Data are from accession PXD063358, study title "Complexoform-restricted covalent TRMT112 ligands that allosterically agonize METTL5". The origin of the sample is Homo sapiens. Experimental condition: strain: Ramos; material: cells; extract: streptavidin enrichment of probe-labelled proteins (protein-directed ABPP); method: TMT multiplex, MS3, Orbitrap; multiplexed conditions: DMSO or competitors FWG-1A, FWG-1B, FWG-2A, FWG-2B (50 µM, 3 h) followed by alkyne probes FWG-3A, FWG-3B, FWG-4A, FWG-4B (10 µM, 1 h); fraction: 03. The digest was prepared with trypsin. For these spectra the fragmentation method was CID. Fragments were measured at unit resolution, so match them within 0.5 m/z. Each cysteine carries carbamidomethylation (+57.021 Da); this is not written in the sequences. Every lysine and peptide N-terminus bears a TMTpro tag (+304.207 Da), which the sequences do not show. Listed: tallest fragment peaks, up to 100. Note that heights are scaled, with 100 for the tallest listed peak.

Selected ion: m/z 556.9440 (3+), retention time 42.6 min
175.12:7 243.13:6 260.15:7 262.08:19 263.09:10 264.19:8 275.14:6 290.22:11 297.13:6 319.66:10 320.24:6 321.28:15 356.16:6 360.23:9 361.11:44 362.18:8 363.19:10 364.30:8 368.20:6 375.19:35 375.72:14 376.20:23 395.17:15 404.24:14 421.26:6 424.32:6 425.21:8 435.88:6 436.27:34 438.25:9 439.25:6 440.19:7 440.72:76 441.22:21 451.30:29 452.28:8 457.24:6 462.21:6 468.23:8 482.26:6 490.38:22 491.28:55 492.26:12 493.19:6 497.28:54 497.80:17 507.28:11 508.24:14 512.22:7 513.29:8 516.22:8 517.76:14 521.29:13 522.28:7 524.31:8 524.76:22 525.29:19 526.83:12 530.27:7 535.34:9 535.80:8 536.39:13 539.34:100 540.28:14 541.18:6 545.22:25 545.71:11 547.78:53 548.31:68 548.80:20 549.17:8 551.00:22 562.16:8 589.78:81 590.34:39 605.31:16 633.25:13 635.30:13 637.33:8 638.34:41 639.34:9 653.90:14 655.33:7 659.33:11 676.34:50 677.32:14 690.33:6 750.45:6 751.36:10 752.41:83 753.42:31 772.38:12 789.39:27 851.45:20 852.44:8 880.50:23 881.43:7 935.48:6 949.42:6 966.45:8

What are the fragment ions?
[(175.12, "y1"), (290.22, "y2"), (404.24, "y3"), (676.34, "y6"), (789.39, "y7"), (395.17, "y7++"), (516.22, "y9++"), (638.34, "b3"), (751.36, "b4"), (880.50, "b5"), (497.28, "b6++"), (690.33, "b10++"), (659.33, "y6-NH3"), (491.28, "y4 or b2"), (545.22, "y5-NH3 or b7-H2O++"), (589.78, "y10++ or b8++"), (551.00, "precursor-H2O+++"), (639.34, "b3 iso1"), (677.32, "y6 iso1"), (881.43, "b5 iso1")]

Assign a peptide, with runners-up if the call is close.
1) DAM(ox)LELNASNDR [99%]

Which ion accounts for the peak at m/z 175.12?
m/z 175.12 is assigned as y1, that is, the last residue (R), charge 1+.

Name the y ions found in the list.
y1, y2, y3, y6, y7 and y9.

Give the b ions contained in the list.
b3, b4, b5, b6 and b10.